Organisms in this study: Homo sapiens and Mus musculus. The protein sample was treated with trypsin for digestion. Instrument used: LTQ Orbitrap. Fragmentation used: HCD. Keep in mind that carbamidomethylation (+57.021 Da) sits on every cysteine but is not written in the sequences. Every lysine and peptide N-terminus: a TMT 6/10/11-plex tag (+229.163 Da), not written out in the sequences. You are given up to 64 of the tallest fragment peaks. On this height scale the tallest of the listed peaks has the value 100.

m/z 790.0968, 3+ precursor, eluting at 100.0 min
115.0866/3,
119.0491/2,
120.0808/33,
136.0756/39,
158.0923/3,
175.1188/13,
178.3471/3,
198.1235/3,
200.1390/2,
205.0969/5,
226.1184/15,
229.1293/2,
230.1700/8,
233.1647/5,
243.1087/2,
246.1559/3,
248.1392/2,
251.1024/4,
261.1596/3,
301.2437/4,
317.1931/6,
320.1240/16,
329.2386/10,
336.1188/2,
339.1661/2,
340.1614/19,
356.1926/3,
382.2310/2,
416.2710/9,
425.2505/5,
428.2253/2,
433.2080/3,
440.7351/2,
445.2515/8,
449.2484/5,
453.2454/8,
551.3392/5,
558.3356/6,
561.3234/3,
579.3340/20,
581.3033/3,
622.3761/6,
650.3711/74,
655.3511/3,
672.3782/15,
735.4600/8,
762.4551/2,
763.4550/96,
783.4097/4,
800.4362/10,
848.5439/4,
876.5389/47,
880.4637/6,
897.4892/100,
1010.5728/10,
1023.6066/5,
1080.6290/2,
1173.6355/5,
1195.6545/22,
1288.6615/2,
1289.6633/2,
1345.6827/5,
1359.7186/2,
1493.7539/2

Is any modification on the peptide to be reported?
No, there is none to report.

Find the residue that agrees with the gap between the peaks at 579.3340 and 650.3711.
The peaks are 71.0371 apart, matching alanine (A) with residue mass 71.0371.

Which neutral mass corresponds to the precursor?
Mass (neutral) 2367.269 Da, computed as (m/z − 1.00728) × 3.

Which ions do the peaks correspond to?
175.1188: y1 | 246.1559: y2 | 317.1931: y3 | 445.2515: y4 | 558.3356: y5 | 672.3782: y6 | 800.4362: y7 | 897.4892: y8 | 449.2484: y8++ | 1010.5728: y9 | 1173.6355: y10 | 1288.6615: y11 | 1345.6827: y12 | 329.2386: b1 | 416.2710: b2 | 579.3340: b3 | 650.3711: b4 | 763.4550: b5 | 876.5389: b6 | 1023.6066: b7 | 1080.6290: b8 | 1195.6545: b9 | 158.0923: y1-NH3 | 229.1293: y2-NH3 | 428.2253: y4-NH3 | 655.3511: y6-NH3 | 783.4097: y7-NH3 | 880.4637: y8-NH3 | 440.7351: y8-NH3++ | 561.3234: b3-H2O | 301.2437: a1 | 551.3392: a3 | 622.3761: a4 | 735.4600: a5 | 848.5439: a6 | 198.1235: internal-PQ-CO | 205.0969: internal-FG | 226.1184: internal-PQ | 233.1647: internal-LF-CO | 243.1087: internal-QN | 251.1024: internal-SY | 261.1596: internal-LF | 320.1240: internal-FGD | 336.1188: internal-GDY | 340.1614: internal-PQN | 356.1926: internal-QNI | 433.2080: internal-LFGD | 453.2454: internal-LPQN | 581.3033: internal-PQNIQ | 120.0808: F immonium | 136.0756: Y immonium | 230.1700: tag ion | 1289.6633: y11 isotope

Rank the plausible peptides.
1) VSYALLFGDYLPQNIQAAR 99%

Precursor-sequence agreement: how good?
By calculation the m/z is 790.1003, which means an error of -4.4 ppm.

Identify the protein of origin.
Protein sel-1 homolog 1 (SEL1L, Q9UBV2, Homo sapiens), residues 225 to 243.

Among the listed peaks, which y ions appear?
y1, y2, y3, y4, y5, y6, y7, y8, y9, y10, y11 and y12.

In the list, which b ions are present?
b1, b2, b3, b4, b5, b6, b7, b8 and b9.